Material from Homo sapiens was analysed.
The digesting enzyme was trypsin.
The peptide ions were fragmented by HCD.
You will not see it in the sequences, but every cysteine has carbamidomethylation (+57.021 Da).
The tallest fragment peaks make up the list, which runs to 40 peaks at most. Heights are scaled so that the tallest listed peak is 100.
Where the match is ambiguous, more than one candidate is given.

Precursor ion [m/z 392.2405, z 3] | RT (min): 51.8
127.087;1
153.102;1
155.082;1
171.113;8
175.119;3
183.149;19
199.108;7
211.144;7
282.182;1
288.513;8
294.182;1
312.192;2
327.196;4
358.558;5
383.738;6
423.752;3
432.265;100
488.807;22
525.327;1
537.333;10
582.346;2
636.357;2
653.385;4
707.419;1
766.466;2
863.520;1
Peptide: TPLPLAGPPRR
Match confidence: 99%
Formula: C53H91N17O13
Monoisotopic mass: 1173.6982 Da
Taxon: Homo sapiens
Order not shown by the fragments: P8-R10
Annotation: 127.087 is int. GP-CO, 155.082 is int. GP, 171.113 is a2, 175.119 is y1, 183.149 is int. PL-CO, 199.108 is b2, 211.144 is int. PL, 282.182 is int. PLA, 288.513 is y8^3+, 294.182 is b3-H2O, 312.192 is b3, 327.196 is y6^2+, 358.558 is y10^3+, 383.738 is y7^2+, 423.752 is y8-NH3^2+, 432.265 is y8^2+, 488.807 is y9^2+, 525.327 is y4, 537.333 is y10^2+, 582.346 is y5, 636.357 is y6-NH3, 653.385 is y6, 766.466 is y7, 863.520 is y8